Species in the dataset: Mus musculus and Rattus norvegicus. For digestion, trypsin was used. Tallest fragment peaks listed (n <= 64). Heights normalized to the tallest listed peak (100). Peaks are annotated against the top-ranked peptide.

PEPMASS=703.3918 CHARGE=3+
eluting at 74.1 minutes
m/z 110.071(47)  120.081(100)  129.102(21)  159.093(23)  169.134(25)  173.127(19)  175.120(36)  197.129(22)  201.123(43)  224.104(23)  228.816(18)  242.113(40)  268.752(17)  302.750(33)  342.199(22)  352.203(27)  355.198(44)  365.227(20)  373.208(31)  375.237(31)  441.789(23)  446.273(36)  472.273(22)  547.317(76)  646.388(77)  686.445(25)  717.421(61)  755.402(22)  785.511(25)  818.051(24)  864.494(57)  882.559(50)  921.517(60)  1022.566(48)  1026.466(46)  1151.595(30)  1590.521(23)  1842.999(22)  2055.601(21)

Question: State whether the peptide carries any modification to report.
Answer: None.

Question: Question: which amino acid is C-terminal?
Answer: That is arginine (R).

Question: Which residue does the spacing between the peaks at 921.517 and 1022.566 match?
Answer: Measured gap 101.049 versus residue mass 101.048: a match to threonine (T).

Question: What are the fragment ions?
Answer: 175.120 -> y1 +R, 375.237 -> y3 +IS, 446.273 -> y4 +A, 547.317 -> y5 +T, 646.388 -> y6 +V, 717.421 -> y7 +A, 864.494 -> y8 +F, 921.517 -> y9 +G, 1022.566 -> y10 +T, 1151.595 -> y11 +E, 373.208 -> b4, 472.273 -> b5 +V, 242.113 -> b3-H2O, 355.198 -> b4-H2O, 173.127 -> internal SI-CO, 201.123 -> internal SI, 120.081 -> F immonium

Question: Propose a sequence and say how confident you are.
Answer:
#1 ASTLVSITALETGFAVTAISR (confidence 99%)

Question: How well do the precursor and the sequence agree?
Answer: The m/z should be 703.3914 in theory, so the error is +0.5 ppm.